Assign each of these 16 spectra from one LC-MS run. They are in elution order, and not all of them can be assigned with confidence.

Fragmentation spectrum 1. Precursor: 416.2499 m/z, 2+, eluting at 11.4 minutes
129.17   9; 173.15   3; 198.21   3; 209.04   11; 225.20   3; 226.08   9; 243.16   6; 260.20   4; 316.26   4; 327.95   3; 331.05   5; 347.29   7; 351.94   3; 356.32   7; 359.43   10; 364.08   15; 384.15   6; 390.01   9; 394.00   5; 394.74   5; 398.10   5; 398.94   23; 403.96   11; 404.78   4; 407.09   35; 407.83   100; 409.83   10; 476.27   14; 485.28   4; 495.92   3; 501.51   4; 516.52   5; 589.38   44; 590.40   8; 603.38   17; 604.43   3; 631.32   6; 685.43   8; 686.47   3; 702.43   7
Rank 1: NKIESLK
Confidence: 90%
Close rivals: -
Modifications: none
Theoretical neutral mass: 830.4862 Da
Measured neutral mass: 830.485 Da
Annotated peaks: y1-H2O 129.17 | b2-H2O 225.20 | b2-NH3 226.08 | y2 260.20 | y3 347.29 | b3 356.32 | y6²⁺ 359.43 | parent-H2O²⁺ 407.09 | y4 476.27 | b4 485.28 | y5 589.38 | y5 isotope 590.40 | b6 685.43 | b6 isotope 686.47

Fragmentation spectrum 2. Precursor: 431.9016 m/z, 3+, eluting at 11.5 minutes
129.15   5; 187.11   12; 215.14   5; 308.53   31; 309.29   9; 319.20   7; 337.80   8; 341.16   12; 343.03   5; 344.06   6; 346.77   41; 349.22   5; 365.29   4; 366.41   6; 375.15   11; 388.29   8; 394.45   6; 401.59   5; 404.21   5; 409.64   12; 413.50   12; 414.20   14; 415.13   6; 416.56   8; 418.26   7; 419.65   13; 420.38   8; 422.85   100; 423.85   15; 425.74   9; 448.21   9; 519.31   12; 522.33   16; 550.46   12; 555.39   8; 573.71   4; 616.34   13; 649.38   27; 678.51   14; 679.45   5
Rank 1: unknown
Measured neutral mass: 1292.683 Da

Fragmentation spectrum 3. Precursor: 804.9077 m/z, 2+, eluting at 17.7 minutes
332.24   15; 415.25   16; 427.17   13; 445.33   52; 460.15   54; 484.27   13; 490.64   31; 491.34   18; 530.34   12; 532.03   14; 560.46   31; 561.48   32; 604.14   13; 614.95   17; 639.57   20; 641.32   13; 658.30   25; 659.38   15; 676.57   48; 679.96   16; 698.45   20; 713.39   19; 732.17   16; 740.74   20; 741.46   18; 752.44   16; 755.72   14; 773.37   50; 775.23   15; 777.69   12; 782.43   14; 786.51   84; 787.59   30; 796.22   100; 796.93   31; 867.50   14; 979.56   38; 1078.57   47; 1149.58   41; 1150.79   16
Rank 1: NHEREAEIVAGAGQK
Confidence: 45%
Close rivals: -
Measured neutral mass: 1607.801 Da
Annotated peaks: y3 332.24 | y5 460.15 | y12²⁺ 614.95 | b12²⁺ 639.57 | b14²⁺ 732.17 | parent-H2O²⁺ 796.22 | b8 979.56 | b9 1078.57 | b10 1149.58

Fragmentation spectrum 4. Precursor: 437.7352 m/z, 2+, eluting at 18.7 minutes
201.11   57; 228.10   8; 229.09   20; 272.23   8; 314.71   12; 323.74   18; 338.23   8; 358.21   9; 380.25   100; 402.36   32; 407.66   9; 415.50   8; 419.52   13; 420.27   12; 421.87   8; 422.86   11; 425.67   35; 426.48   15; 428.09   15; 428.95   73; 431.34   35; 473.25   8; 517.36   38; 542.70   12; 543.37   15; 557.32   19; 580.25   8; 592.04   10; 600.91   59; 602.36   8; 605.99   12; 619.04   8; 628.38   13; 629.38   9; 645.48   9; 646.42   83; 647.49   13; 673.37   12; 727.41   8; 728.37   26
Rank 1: DLEDRVK
Confidence: 90%
Close rivals: -
Modifications: none
Theoretical neutral mass: 873.4556 Da
Measured neutral mass: 873.456 Da
Annotated peaks: a2 201.11 | b2 229.09 | y5²⁺ 323.74 | b3 358.21 | y6²⁺ 380.25 | y3 402.36 | parent-H2O²⁺ 428.95 | b4 473.25 | y4 517.36 | y5-H2O 628.38 | y5 646.42 | y5 isotope 647.49 | b6 728.37

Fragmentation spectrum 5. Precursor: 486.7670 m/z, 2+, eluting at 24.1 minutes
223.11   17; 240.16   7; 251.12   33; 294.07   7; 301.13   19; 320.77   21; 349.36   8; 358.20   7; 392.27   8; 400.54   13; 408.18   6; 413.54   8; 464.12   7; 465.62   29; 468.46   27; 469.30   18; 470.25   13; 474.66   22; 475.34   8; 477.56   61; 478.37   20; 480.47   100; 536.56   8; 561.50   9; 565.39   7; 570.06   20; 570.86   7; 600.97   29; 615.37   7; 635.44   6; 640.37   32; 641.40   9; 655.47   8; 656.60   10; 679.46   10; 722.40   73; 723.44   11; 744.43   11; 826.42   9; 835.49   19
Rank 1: HLSNINFK
Confidence: 95%
Close rivals: -
Modifications: none
Theoretical neutral mass: 971.5189 Da
Measured neutral mass: 971.519 Da
Annotated peaks: a2 223.11 | b2 251.12 | y2 294.07 | y3 408.18 | parent-H2O²⁺ 477.56 | b5 565.39 | y5 635.44 | b6 679.46 | y6 722.40 | y6 isotope 723.44 | b7 826.42 | y7 835.49

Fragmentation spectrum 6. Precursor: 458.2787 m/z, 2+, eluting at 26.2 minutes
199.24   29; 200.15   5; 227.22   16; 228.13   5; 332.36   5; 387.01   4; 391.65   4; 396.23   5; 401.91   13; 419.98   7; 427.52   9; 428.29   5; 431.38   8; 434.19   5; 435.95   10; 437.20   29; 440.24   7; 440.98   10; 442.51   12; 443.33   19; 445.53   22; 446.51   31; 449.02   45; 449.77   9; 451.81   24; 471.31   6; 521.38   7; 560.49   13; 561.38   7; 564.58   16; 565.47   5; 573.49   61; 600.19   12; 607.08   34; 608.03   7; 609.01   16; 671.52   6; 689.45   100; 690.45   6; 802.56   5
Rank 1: LIEDIGKK
Confidence: 95%
Close rivals: -
Modifications: none
Theoretical neutral mass: 914.5437 Da
Measured neutral mass: 914.543 Da
Annotated peaks: a2 199.24 | b2 227.22 | y3 332.36 | y7²⁺ 401.91 | a4 443.33 | y4 445.53 | parent-H2O²⁺ 449.02 | b4 471.31 | y5 560.49 | y6-H2O 671.52 | y6 689.45 | y6 isotope 690.45 | y7 802.56

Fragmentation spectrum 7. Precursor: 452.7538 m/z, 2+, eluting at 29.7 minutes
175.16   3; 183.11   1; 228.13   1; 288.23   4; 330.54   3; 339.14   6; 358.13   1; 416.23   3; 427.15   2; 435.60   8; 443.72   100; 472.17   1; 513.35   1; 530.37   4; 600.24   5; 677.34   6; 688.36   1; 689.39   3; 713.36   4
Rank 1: QVFNQIR
Confidence: 95%
Close rivals: -
Modifications: none
Theoretical neutral mass: 903.4926 Da
Measured neutral mass: 903.493 Da
Annotated peaks: y1 175.16 | b2 228.13 | y2 288.23 | y5²⁺ 339.14 | y3 416.23 | parent-H2O²⁺ 443.72 | y4 530.37 | b5-NH3 600.24 | y5 677.34 | b6-NH3 713.36

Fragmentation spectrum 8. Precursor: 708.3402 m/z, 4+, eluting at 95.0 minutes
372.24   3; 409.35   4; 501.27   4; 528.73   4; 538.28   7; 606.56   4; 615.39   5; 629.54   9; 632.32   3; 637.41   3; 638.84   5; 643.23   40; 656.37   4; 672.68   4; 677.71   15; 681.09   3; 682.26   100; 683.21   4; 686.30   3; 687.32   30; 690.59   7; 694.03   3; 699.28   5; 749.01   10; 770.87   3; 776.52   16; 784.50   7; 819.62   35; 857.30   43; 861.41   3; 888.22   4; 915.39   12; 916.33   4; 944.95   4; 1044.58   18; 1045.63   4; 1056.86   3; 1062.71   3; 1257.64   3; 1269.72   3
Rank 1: none found
Measured neutral mass: 2829.332 Da

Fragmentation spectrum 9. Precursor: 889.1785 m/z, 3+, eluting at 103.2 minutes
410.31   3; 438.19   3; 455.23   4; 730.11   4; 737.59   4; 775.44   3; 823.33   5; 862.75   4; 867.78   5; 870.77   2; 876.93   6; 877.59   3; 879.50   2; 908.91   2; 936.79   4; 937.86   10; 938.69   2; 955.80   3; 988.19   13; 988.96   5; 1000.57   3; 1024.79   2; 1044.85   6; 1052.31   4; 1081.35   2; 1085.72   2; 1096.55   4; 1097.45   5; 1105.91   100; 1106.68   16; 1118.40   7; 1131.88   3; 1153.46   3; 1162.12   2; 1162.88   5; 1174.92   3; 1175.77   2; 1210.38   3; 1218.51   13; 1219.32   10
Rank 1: no peptide assigned
Measured neutral mass: 2664.514 Da

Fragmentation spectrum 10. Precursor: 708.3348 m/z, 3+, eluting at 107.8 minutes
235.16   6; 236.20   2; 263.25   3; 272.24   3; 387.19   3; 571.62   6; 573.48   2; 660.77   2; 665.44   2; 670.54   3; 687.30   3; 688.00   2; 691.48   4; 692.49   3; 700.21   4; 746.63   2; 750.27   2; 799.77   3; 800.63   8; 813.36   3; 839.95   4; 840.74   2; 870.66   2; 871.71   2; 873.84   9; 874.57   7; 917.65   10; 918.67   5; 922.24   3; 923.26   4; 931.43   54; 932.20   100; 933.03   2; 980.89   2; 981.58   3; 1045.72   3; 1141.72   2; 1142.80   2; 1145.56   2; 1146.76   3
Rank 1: not identified
Measured neutral mass: 2121.983 Da

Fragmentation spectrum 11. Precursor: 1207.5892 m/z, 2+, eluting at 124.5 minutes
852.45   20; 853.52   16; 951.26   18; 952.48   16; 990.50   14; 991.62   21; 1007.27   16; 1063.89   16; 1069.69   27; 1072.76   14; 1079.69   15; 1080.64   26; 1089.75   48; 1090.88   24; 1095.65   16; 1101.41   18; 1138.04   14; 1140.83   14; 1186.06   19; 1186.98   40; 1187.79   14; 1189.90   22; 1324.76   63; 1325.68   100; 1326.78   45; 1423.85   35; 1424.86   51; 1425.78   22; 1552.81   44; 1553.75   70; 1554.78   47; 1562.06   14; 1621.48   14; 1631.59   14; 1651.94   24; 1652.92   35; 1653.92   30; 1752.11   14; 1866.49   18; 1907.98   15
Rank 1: no reliable match
Measured neutral mass: 2413.164 Da

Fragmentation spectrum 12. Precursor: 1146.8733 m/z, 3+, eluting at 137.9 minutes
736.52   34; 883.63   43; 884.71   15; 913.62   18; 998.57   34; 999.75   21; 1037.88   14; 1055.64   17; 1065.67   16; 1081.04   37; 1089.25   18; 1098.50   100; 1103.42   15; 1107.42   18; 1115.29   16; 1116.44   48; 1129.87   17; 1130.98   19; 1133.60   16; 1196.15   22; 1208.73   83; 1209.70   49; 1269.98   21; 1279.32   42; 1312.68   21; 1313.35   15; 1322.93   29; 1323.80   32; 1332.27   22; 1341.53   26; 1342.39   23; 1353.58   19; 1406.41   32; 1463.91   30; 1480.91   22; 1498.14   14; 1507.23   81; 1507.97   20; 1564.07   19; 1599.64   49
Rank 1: IEAISDEGSFTEFDKGMTSANPLDFPSYLEK
Confidence: 45%
Close rivals: IEAISDEGSFTEFDKGMTSANPLDFPSYIEK (confidence 45%)
Leucine and isoleucine cannot be told apart here.
Measured neutral mass: 3437.598 Da
Annotated peaks, taking the likeliest candidate: y6 736.52 | y7 883.63 | y7 isotope 884.71 | y8 998.57 | y8 isotope 999.75 | b21²⁺ 1116.44 | y10 1208.73 | y10 isotope 1209.70 | y23²⁺ 1312.68 | y11 1322.93 | y24-H2O²⁺ 1332.27 | y24²⁺ 1341.53 | y13 1480.91

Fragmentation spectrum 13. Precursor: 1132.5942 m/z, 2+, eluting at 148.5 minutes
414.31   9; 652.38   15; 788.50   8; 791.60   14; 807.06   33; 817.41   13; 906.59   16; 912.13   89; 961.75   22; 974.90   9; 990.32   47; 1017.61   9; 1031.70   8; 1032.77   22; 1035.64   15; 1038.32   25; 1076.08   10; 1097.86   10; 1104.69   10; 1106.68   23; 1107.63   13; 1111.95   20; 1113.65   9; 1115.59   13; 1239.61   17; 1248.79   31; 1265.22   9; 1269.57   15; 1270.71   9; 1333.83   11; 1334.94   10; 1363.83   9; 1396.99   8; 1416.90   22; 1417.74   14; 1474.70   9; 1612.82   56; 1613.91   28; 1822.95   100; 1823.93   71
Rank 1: unidentified
Measured neutral mass: 2263.174 Da

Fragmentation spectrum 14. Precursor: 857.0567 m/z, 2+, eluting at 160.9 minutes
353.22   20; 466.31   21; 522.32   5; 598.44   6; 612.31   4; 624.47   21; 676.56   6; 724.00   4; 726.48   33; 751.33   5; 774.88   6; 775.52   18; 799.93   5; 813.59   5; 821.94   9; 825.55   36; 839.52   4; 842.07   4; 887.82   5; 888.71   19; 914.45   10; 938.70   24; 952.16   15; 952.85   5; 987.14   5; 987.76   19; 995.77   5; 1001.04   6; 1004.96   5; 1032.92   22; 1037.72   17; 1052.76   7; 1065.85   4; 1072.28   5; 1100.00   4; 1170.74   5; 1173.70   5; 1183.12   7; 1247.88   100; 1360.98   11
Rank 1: no reliable match
Measured neutral mass: 1712.099 Da

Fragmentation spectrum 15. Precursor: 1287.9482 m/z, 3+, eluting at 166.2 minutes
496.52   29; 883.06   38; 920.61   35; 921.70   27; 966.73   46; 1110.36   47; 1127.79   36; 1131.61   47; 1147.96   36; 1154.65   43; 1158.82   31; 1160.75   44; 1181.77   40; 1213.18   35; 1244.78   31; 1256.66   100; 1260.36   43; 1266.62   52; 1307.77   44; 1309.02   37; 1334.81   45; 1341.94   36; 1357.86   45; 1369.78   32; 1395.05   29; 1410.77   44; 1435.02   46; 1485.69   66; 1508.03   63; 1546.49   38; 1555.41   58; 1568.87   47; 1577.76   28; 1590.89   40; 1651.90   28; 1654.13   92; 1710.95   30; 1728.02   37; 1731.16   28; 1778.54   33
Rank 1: unknown
Measured neutral mass: 3860.823 Da

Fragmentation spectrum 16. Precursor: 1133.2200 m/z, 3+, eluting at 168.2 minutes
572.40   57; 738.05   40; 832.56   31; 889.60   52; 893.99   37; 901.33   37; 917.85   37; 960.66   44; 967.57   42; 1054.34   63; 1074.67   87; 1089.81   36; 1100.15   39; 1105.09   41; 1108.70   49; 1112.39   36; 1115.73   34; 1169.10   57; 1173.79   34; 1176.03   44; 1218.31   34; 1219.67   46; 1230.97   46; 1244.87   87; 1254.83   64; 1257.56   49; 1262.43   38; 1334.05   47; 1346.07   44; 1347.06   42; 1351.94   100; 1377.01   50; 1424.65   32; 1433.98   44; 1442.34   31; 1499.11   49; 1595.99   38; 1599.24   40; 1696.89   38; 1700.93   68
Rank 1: no reliable match
Measured neutral mass: 3396.638 Da

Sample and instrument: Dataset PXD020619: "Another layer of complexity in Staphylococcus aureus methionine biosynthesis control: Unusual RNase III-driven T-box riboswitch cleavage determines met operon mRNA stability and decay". Taxon: Staphylococcus aureus subsp. aureus str. Newman. Conditions of this sample: strain: Newman; material: cells; medium: chemically defined medium without methionine; treatment: methionine addition after methionine deprivation; dose: 10 mM methionine; time: 240 min after methionine addition; method: Orbitrap Elite, label-free. Protease for the digest: trypsin. Fragmentation method: CID. Low-resolution MS/MS; allow 0.5 m/z on fragment masses.